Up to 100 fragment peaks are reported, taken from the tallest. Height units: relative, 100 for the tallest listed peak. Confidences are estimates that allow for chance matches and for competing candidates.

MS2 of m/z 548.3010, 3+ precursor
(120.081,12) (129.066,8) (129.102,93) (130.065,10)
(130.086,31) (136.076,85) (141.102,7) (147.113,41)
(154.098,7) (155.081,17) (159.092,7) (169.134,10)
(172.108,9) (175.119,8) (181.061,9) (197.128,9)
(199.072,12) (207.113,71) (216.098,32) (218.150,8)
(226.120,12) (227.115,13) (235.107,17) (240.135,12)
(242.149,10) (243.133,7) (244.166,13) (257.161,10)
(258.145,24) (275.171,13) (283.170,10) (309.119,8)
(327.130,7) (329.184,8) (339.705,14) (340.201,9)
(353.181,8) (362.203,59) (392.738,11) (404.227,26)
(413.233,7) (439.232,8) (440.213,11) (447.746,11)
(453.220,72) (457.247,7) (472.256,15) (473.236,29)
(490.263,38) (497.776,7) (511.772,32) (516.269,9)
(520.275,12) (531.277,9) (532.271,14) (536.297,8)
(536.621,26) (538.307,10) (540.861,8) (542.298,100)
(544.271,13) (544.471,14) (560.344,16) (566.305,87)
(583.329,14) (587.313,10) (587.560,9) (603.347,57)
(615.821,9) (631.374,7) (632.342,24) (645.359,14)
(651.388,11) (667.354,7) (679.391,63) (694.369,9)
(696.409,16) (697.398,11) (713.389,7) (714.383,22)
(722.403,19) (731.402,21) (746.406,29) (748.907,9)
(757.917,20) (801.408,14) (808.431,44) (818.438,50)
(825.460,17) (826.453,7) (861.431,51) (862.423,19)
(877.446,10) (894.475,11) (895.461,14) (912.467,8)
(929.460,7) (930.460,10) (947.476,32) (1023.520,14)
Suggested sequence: QANRLLESQLQSQK
Posterior probability: 99%
Other contenders: none
Modified residues: none
Chemical formula: C68H119N23O24
Monoisotopic mass: 1641.8798 Da
Precursor mass error: +0.8 ppm
Explained intensity: 62%
Cleavages seen: 11 of 13
Taxon: Mus musculus
Precursor neutral mass: 1641.881 Da
Stretches of unproven order: N3-L5
Identified fragments: 147.113 is y1; 275.171 is y2; 362.203 is y3; 490.263 is y4; 603.347 is y5; 731.402 is y6; 818.438 is y7; 947.476 is y8; 722.403 is y12++; 757.917 is y13++; 583.329 is b5; 696.409 is b6; 825.460 is b7; 413.233 is b7++; 129.102 is y1-H2O; 130.086 is y1-NH3; 257.161 is y2-H2O; 258.145 is y2-NH3; 472.256 is y4-H2O; 473.236 is y4-NH3; 713.389 is y6-H2O; 714.383 is y6-NH3; 801.408 is y7-NH3; 929.460 is y8-H2O; 930.460 is y8-NH3; 453.220 is b4-NH3; 227.115 is b4-NH3++; 566.305 is b5-NH3; 679.391 is b6-NH3; 339.705 is b6-H2O++; 340.201 is b6-NH3++; 808.431 is b7-NH3; 404.227 is b7-H2O++; 894.475 is b8-H2O; 895.461 is b8-NH3; 447.746 is b8-H2O++; 1023.520 is b9-NH3; 511.772 is b9-H2O++; 632.342 is b11-H2O++; 172.108 is a2; 542.298 is prec-H2O+++; 216.098 is internal SQ; 242.149 is internal QL; 243.133 is internal LE; 329.184 is internal SQL

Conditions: Biological source: Mus musculus. Experimental condition: strain: NRAS-mutated mouse melanoma cells; material: cultured melanoma cells; medium: HAM F-12 with 10% fetal bovine serum; extract: anti-ARAF immunoprecipitation, on-bead tryptic digest. The digestion used trypsin. Acquisition details: instrument Q Exactive HF-X, fragmentation HCD.